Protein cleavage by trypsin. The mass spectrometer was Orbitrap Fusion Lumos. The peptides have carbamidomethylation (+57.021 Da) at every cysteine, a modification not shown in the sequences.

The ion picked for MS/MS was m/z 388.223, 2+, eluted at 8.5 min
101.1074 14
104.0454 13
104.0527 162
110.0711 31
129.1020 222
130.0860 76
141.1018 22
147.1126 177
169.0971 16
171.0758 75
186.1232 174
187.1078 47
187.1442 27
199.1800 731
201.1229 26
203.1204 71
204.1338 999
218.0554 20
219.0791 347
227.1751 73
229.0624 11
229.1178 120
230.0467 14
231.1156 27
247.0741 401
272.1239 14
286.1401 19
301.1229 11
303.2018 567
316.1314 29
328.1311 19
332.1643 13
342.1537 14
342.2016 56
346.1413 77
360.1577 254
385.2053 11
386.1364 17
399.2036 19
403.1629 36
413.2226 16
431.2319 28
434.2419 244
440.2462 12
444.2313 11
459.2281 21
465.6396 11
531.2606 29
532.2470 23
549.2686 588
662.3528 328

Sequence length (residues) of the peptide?
7 residues long.

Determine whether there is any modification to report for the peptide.
No reportable modification.

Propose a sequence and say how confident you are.
1) LLDMVGK: 99%

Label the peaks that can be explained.
y1: 147.1126
y2: 204.1338
y3: 303.2018
y4: 434.2419
y5: 549.2686
y6: 662.3528
b2: 227.1751
b3: 342.2016
y1-18: 129.1020
y1-17: 130.0860
y2-18: 186.1232
y2-17: 187.1078
y5-18: 531.2606
y5-17: 532.2470
a2: 199.1800
internal LD-28: 201.1229
internal MV-28: 203.1204
internal DM-28: 219.0791
internal LD: 229.1178
internal MV: 231.1156
internal DM: 247.0741
internal DMV: 346.1413
internal LDM: 360.1577
internal DMVG: 403.1629
internal LDMV: 459.2281
Imm-K: 101.1074
Imm-M: 104.0527

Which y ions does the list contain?
y1, y2, y3, y4, y5 and y6.